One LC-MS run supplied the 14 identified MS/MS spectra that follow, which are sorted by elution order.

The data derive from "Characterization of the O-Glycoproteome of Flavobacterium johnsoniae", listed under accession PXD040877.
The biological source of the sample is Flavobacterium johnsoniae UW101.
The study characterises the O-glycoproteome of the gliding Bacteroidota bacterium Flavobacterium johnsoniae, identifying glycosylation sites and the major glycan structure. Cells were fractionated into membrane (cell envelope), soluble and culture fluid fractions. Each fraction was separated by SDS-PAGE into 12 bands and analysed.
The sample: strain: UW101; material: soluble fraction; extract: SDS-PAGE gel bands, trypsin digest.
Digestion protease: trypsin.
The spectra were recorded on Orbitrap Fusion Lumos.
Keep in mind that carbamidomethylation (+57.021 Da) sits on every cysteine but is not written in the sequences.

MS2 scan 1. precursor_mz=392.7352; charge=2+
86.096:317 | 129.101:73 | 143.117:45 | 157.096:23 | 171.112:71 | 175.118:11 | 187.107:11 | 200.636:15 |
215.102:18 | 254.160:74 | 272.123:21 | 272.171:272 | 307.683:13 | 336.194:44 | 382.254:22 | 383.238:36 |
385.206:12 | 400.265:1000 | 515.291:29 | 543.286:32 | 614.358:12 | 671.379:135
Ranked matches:
- LGVDPRK - confident, 99%
Explained intensity: 86%; Order taken from the database: P5-K7
Interpreted peaks:
* 86.096 = Imm-L/I
* 129.101 = y1-H2O
* 143.117 = a2
* 157.096 = int. GV
* 171.112 = b2
* 187.107 = int. VD-CO
* 215.102 = int. VD
* 254.160 = int. PR
* 272.123 = int. GVD
* 307.683 = y5++
* 336.194 = y6++
* 382.254 = y3-H2O
* 383.238 = y3-NH3
* 385.206 = b4
* 400.265 = y3
* 515.291 = y4
* 614.358 = y5
* 671.379 = y6

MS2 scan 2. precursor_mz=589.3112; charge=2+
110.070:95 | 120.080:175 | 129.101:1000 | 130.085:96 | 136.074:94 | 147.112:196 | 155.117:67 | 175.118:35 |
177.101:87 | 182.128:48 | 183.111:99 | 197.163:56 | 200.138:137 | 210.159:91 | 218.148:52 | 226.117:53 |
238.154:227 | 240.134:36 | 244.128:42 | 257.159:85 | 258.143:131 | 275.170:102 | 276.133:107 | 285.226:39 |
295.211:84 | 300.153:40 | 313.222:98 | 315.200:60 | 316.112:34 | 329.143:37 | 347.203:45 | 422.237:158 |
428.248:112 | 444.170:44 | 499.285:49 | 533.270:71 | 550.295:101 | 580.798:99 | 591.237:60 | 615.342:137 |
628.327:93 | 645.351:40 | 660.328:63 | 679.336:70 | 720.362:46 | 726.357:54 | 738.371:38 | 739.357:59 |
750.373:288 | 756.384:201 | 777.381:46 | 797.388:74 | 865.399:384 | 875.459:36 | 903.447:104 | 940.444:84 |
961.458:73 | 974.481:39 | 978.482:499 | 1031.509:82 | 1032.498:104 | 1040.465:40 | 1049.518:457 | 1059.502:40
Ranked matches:
- KAIDAEQFQK - confident, 99%
Explained intensity: 76%; Order taken from the database: none
Interpreted peaks:
* 120.080 = Imm-F
* 129.101 = y1-H2O
* 130.085 = y1-NH3
* 147.112 = y1
* 182.128 = b2-H2O
* 183.111 = b2-NH3
* 200.138 = b2
* 257.159 = y2-H2O
* 258.143 = y2-NH3
* 275.170 = y2
* 276.133 = int. QF
* 285.226 = a3
* 295.211 = b3-H2O
* 300.153 = int. AID
* 313.222 = b3
* 316.112 = int. DAE
* 329.143 = int. AEQ
* 422.237 = y3
* 428.248 = b4
* 444.170 = int. DAEQ
* 499.285 = b5
* 533.270 = y4-NH3
* 550.295 = y4
* 580.798 = parent-NH3++
* 628.327 = b6
* 679.336 = y5
* 738.371 = b7-H2O
* 739.357 = b7-NH3
* 750.373 = y6
* 756.384 = b7
* 865.399 = y7
* 875.459 = a8
* 903.447 = b8
* 961.458 = y8-NH3
* 978.482 = y8
* 1031.509 = b9
* 1032.498 = y9-NH3
* 1049.518 = y9

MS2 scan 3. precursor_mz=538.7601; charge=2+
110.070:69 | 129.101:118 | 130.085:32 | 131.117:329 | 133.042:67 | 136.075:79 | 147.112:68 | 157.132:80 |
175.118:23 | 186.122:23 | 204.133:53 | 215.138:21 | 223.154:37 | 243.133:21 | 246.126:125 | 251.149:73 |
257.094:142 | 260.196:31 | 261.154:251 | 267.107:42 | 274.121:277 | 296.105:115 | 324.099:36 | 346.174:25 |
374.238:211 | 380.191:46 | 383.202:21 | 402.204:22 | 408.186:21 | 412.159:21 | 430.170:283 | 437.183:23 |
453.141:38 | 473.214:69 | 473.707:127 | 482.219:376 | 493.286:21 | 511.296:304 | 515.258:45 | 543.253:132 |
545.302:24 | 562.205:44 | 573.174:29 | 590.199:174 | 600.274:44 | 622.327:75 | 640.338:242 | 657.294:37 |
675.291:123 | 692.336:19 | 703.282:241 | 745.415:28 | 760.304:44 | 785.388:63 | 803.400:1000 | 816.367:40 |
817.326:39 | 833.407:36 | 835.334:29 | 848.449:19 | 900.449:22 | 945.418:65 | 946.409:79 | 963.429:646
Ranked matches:
- ICYEHIGGK - confident, 99%
Explained intensity: 83%; Order taken from the database: none
Interpreted peaks:
* 110.070 = Imm-H
* 129.101 = y1-H2O
* 130.085 = y1-NH3
* 133.042 = Imm-C(cam)
* 136.075 = Imm-Y
* 147.112 = y1
* 186.122 = y2-H2O
* 204.133 = y2
* 223.154 = int. HI-CO
* 246.126 = a2
* 251.149 = int. HI
* 261.154 = y3
* 267.107 = int. EH
* 274.121 = b2
* 296.105 = int. CY-CO
* 324.099 = int. CY
* 374.238 = y4
* 380.191 = int. EHI
* 402.204 = y7++
* 412.159 = int. YEH-H2O
* 430.170 = int. YEH
* 437.183 = b3
* 453.141 = int. CYE
* 473.214 = y8-H2O++
* 473.707 = y8-NH3++
* 482.219 = y8++
* 511.296 = y5
* 543.253 = int. YEHI
* 590.199 = int. CYEH
* 622.327 = y6-H2O
* 640.338 = y6
* 675.291 = a5
* 703.282 = b5
* 785.388 = y7-H2O
* 803.400 = y7
* 816.367 = b6
* 945.418 = y8-H2O
* 946.409 = y8-NH3
* 963.429 = y8

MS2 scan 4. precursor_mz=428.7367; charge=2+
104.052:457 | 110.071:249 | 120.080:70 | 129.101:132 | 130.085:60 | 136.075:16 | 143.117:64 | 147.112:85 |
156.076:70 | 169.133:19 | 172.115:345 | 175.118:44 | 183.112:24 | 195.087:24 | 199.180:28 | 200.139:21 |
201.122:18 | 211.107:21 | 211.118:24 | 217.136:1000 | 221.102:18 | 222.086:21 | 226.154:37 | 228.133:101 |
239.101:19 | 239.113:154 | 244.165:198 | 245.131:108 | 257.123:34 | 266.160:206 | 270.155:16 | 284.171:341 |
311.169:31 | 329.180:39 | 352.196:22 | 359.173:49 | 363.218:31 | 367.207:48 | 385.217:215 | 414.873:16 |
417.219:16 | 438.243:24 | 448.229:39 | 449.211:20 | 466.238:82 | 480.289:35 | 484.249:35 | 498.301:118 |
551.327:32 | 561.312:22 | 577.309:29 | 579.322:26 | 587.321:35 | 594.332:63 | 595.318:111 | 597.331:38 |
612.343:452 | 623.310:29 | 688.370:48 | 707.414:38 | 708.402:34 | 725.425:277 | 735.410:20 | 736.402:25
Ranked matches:
- MLNLTHK - confident, 99%
Explained intensity: 75%; Order taken from the database: none
Interpreted peaks:
* 104.052 = Imm-M
* 110.071 = Imm-H
* 129.101 = y1-H2O
* 130.085 = y1-NH3
* 147.112 = y1
* 200.139 = int. LN-CO
* 211.118 = int. TH-CO
* 217.136 = a2
* 221.102 = int. TH-H2O
* 228.133 = int. LN
* 239.113 = int. TH
* 245.131 = b2
* 266.160 = y2-H2O
* 284.171 = y2
* 311.169 = int. NLT-H2O
* 329.180 = int. NLT
* 352.196 = int. LTH
* 359.173 = b3
* 363.218 = y6++
* 367.207 = y3-H2O
* 385.217 = y3
* 466.238 = int. NLTH
* 480.289 = y4-H2O
* 498.301 = y4
* 594.332 = y5-H2O
* 595.318 = y5-NH3
* 612.343 = y5
* 707.414 = y6-H2O
* 708.402 = y6-NH3
* 725.425 = y6

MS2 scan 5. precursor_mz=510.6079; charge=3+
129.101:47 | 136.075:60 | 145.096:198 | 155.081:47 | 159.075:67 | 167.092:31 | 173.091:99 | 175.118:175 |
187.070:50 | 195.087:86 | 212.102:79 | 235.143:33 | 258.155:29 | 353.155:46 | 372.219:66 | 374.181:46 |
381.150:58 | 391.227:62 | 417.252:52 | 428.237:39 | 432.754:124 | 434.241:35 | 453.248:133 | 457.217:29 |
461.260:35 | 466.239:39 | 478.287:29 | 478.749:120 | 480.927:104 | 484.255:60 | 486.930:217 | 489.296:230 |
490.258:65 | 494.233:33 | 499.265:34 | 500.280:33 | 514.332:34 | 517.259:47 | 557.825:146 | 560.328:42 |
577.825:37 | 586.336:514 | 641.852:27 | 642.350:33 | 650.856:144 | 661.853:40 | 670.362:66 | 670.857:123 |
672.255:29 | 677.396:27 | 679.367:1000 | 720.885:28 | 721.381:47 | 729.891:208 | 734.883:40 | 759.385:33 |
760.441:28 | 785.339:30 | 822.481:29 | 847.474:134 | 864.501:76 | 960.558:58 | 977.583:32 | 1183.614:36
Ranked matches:
- ATGEGHISSIVFRR - confident, 99%
Explained intensity: 77%; Order taken from the database: S8-V11, F12-R13
Interpreted peaks:
* 145.096 = a2
* 155.081 = b2-H2O
* 159.075 = int. TG
* 167.092 = int. GH-CO
* 173.091 = b2
* 175.118 = y1
* 187.070 = int. GE
* 195.087 = int. GH
* 212.102 = b3-H2O
* 381.150 = int. GEGH
* 432.754 = y7++
* 434.241 = y11+++
* 453.248 = y12+++
* 461.260 = y3-NH3
* 478.287 = y3
* 486.930 = y13+++
* 489.296 = y8++
* 557.825 = y9++
* 560.328 = y4-NH3
* 577.825 = y10-NH3++
* 586.336 = y10++
* 641.852 = y11-H2O++
* 642.350 = y11-H2O++ iso1
* 650.856 = y11++
* 670.362 = y12-H2O++
* 670.857 = y12-NH3++
* 679.367 = y12++
* 720.885 = y13-H2O++
* 721.381 = y13-NH3++
* 729.891 = y13++
* 760.441 = y6-NH3
* 847.474 = y7-NH3
* 864.501 = y7
* 960.558 = y8-NH3
* 977.583 = y8

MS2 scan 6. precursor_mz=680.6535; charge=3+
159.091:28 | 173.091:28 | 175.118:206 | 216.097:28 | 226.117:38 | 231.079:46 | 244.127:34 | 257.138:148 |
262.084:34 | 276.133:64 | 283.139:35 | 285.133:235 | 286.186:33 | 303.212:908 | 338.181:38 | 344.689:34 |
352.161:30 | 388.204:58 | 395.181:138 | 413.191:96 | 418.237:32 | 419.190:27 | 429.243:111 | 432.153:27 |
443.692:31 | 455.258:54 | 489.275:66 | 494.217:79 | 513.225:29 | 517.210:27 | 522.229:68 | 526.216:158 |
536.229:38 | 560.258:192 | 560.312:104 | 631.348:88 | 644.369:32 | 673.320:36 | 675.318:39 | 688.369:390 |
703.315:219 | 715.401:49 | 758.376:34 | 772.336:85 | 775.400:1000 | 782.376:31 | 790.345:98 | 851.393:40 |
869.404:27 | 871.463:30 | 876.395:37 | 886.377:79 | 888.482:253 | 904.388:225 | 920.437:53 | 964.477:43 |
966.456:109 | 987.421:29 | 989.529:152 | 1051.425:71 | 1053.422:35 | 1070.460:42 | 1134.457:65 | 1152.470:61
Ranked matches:
- WTDFLTSDGEKEWRNR - fairly confident, 90%
Explained intensity: 12%; Order taken from the database: W1-S7, D8-E10, K11-E12, W13-R14
Interpreted peaks:
* 159.091 = Imm-W
* 175.118 = y1
* 631.348 = y4
* 851.393 = b7
* 871.463 = y6-NH3
* 876.395 = b14++
* 888.482 = y6
* 1134.457 = b10-H2O
* 1152.470 = b10

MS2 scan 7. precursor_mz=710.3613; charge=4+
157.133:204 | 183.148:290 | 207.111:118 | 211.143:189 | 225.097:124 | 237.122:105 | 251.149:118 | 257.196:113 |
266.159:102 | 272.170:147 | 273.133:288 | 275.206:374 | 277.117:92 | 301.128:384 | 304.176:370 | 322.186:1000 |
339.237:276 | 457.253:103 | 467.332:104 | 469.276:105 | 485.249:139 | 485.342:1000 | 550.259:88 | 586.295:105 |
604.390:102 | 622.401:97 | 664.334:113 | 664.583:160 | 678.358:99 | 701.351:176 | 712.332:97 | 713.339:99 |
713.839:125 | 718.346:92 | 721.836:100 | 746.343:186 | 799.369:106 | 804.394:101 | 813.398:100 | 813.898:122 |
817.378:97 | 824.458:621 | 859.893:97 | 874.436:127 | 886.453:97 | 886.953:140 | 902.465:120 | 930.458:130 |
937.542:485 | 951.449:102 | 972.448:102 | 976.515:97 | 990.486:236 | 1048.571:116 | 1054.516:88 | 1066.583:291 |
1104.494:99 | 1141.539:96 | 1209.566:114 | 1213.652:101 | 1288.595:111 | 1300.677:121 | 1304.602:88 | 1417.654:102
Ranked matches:
- ALHYTSSGIHKDDLSFEIDSHPIKK - confident, 99%
Explained intensity: 77%; Order taken from the database: A1-L2, S6-G8, K11-D13, D19-S20, P22-I23
Interpreted peaks:
* 157.133 = a2
* 183.148 = int. PI-CO
* 211.143 = int. PI
* 225.097 = int. SH
* 251.149 = int. LH
* 257.196 = y2-H2O
* 266.159 = int. HK
* 273.133 = int. HY-CO
* 275.206 = y2
* 277.117 = int. FE
* 301.128 = int. HY
* 304.176 = b3-H2O
* 322.186 = b3
* 339.237 = int. PIK
* 457.253 = a4
* 467.332 = y4-H2O
* 469.276 = y8++
* 485.249 = b4
* 485.342 = y4
* 586.295 = b5
* 622.401 = y5
* 664.334 = y23++++
* 664.583 = y23++++ iso1
* 713.339 = b13++
* 713.839 = b13++ iso1
* 799.369 = b8-H2O
* 804.394 = b15-H2O++
* 813.398 = b15++
* 813.898 = y14-NH3++
* 817.378 = b8
* 824.458 = y7
* 886.453 = y15++
* 886.953 = y15++ iso1
* 902.465 = a9
* 930.458 = b9
* 937.542 = y8
* 951.449 = b17++
* 1048.571 = y9-H2O
* 1066.583 = y9
* 1213.652 = y10
* 1300.677 = y11

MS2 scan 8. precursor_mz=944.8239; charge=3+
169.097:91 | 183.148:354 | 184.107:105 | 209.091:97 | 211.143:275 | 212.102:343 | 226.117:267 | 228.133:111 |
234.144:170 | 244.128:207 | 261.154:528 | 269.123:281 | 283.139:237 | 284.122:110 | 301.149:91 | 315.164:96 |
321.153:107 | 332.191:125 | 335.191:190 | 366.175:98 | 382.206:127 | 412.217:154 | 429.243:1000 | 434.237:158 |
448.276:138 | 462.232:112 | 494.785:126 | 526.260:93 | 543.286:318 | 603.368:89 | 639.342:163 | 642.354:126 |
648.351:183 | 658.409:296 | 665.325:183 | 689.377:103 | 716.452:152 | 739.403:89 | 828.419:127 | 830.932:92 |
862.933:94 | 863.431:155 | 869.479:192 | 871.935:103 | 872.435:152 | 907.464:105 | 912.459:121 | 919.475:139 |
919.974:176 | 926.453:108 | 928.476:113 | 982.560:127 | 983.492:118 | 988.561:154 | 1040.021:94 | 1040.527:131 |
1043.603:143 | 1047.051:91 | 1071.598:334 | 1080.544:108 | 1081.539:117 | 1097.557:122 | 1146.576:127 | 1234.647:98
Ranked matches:
- IPNGPIADKWTNYKDHINLVNPANK - fairly confident, 90%
Explained intensity: 42%; Order taken from the database: I1-P2, N3-G4, P5-K14, D15-H16, N18-L19, N24-K25
Interpreted peaks:
* 183.148 = a2
* 211.143 = b2
* 244.128 = y2-NH3
* 261.154 = y2
* 269.123 = int. PNG
* 283.139 = int. NPA
* 315.164 = y3-NH3
* 332.191 = y3
* 366.175 = int. DHI
* 382.206 = b4
* 412.217 = y4-NH3
* 429.243 = y4
* 462.232 = b5-NH3
* 526.260 = y5-NH3
* 543.286 = y5
* 642.354 = y6
* 869.479 = y8
* 982.560 = y9
* 1234.647 = y11

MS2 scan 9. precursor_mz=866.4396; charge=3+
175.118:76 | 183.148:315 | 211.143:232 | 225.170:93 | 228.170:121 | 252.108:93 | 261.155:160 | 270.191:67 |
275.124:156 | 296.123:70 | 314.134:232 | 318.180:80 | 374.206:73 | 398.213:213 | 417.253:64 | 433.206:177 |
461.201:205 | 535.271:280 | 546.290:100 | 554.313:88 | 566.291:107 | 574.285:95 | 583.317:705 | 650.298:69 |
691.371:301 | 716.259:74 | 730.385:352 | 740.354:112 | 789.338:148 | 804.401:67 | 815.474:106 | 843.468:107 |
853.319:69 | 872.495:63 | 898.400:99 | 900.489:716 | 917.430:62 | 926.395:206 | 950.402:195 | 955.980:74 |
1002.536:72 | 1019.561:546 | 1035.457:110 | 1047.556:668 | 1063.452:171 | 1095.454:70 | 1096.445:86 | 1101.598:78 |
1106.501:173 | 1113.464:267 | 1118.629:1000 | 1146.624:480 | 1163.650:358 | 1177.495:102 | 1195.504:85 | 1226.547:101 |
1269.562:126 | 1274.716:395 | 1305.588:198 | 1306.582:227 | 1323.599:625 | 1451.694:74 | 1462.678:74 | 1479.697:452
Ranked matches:
- RIPTDFIGFVKPLYGNEDHHNK - confident, 99%
Explained intensity: 74%; Order taken from the database: R1-I2, P3-D5, G15-E17, N21-K22
Interpreted peaks:
* 175.118 = b3-H2O++
* 183.148 = int. IP-CO
* 211.143 = int. IP
* 228.170 = int. VK
* 252.108 = int. HN
* 261.155 = y2
* 270.191 = b2
* 275.124 = int. HH
* 296.123 = int. PTD-H2O
* 314.134 = int. PTD
* 318.180 = int. FIG
* 374.206 = int. PLY
* 398.213 = y3
* 433.206 = int. DFIG
* 461.201 = int. PTDF
* 535.271 = y4
* 566.291 = b5-NH3
* 574.285 = int. PTDFI
* 583.317 = b5
* 650.298 = y5
* 730.385 = b6
* 815.474 = a7
* 843.468 = b7
* 872.495 = a8
* 900.489 = b8
* 950.402 = y8
* 1019.561 = a9
* 1047.556 = b9
* 1095.454 = y9-H2O
* 1096.445 = y9-NH3
* 1113.464 = y9
* 1118.629 = a10
* 1146.624 = b10
* 1226.547 = y10
* 1274.716 = b11
* 1305.588 = y11-H2O
* 1306.582 = y11-NH3
* 1323.599 = y11
* 1451.694 = y12

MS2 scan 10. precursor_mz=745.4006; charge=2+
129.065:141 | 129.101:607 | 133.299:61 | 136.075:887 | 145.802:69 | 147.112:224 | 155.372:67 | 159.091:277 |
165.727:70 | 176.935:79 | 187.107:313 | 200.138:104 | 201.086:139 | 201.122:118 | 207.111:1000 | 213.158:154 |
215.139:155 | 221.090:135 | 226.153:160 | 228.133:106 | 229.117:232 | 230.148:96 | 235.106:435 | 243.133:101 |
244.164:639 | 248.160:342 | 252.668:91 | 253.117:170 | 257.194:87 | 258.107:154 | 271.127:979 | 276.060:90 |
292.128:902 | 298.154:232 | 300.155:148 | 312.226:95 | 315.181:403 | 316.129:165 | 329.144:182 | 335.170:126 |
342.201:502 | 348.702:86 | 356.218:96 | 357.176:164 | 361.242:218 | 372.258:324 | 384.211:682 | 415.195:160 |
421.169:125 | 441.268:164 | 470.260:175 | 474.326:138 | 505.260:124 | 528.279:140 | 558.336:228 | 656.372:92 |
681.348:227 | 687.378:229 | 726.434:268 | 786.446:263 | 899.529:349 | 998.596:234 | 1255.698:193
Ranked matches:
- AYGAEVLVEWKPK - confident, 99%
Explained intensity: 64%; Order taken from the database: A1-Y2, A4-E5
Interpreted peaks:
* 129.065 = int. GA
* 129.101 = y1-H2O
* 136.075 = Imm-Y
* 147.112 = y1
* 159.091 = Imm-W
* 201.086 = int. AE
* 201.122 = int. EV-CO
* 207.111 = a2
* 213.158 = int. VL
* 221.090 = int. YG
* 226.153 = y2-H2O
* 229.117 = int. EV
* 235.106 = b2
* 244.164 = y2
* 258.107 = int. GAE
* 292.128 = b3
* 300.155 = int. AEV
* 312.226 = int. VLV
* 315.181 = int. WK
* 316.129 = int. EW
* 342.201 = int. EVL
* 357.176 = int. GAEV
* 372.258 = y3
* 415.195 = int. VEW
* 421.169 = int. YGAE
* 441.268 = y7-H2O++
* 528.279 = int. LVEW
* 558.336 = y4
* 687.378 = y5
* 786.446 = y6
* 899.529 = y7
* 998.596 = y8
* 1255.698 = y11

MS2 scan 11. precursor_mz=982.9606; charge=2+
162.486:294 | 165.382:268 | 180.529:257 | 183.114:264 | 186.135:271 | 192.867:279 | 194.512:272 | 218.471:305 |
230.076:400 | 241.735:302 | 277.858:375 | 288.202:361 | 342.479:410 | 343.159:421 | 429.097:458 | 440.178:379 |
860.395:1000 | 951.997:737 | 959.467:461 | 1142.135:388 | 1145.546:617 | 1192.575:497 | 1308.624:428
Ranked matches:
- INDNLSYWVGGNFSHNK - fairly confident, 90%
Explained intensity: 35%; Order taken from the database: I1-D3, N4-S6, G10-K17
Interpreted peaks:
* 343.159 = b3
* 440.178 = b4-NH3
* 860.395 = y8
* 959.467 = y9
* 1145.546 = y10
* 1308.624 = y11

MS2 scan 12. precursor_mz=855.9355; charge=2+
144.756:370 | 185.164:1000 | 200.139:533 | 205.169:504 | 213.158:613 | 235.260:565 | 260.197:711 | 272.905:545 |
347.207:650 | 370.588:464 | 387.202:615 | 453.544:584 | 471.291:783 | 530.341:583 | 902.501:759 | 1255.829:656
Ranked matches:
- AKFEAFDWDVLEIK - fairly confident, 90%
Explained intensity: 27%; Order taken from the database: A1-K2, E4-D7, W8-E12, I13-K14
Interpreted peaks:
* 200.139 = b2
* 260.197 = y2
* 347.207 = b3
* 902.501 = y7

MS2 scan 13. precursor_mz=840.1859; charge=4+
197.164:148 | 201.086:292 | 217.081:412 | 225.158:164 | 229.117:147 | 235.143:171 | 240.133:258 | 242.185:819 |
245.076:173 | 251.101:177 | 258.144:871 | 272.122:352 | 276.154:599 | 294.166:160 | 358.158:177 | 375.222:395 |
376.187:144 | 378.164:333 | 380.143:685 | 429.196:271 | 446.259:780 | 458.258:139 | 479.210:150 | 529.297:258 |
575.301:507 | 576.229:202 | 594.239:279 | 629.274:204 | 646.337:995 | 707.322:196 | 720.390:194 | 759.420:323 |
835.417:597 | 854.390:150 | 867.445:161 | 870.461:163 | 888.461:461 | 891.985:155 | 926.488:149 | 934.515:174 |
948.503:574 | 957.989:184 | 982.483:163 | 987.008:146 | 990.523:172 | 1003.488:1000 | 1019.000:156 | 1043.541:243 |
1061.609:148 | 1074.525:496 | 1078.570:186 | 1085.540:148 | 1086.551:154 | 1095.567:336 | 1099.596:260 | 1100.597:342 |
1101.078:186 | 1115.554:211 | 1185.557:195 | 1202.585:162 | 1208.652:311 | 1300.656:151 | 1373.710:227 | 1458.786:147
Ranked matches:
- LKTDYVDLFLLHRPSPLM[+15.9949]QADEIAEAVEK - confident, 99%
Explained intensity: 72%; Order taken from the database: L1-K2, T3-D4, Y5-V6, R13-M18, E28-K29
Interpreted peaks:
* 201.086 = int. AE
* 217.081 = int. TD
* 225.158 = b2-NH3
* 229.117 = int. DL
* 242.185 = b2
* 245.076 = int. DE
* 258.144 = y2-H2O
* 272.122 = int. AEA
* 276.154 = y2
* 294.166 = int. HR
* 358.158 = int. DEI
* 375.222 = y3
* 376.187 = int. DLF
* 378.164 = int. DYV
* 380.143 = int. TDY
* 429.196 = int. ADEI
* 446.259 = y4
* 458.258 = b4
* 479.210 = int. TDYV
* 575.301 = y5
* 646.337 = y6
* 720.390 = b6
* 759.420 = y7
* 835.417 = b7
* 888.461 = y8
* 948.503 = b8
* 987.008 = y18-CH4SO++
* 1003.488 = y9
* 1019.000 = y18++
* 1074.525 = y10
* 1078.570 = b18++
* 1095.567 = b9
* 1185.557 = y11-NH3
* 1202.585 = y11
* 1208.652 = b10
* 1458.786 = b12

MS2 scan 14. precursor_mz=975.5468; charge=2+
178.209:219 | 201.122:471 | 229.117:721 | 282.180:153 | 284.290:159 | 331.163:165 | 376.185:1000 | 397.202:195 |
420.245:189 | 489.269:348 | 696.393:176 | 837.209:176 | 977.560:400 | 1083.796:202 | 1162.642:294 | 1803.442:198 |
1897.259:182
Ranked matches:
- DIFLLSVANPALLYSVSK - fairly confident, 90%
Explained intensity: 71%; Order taken from the database: D1-I2, L5-V7, A8-N9, P10-L12, L13-Y14, S15-K18
Interpreted peaks:
* 201.122 = a2
* 229.117 = b2
* 282.180 = int. PAL
* 376.185 = b3
* 420.245 = y4
* 489.269 = b4
* 696.393 = y6
* 977.560 = y9
* 1162.642 = y11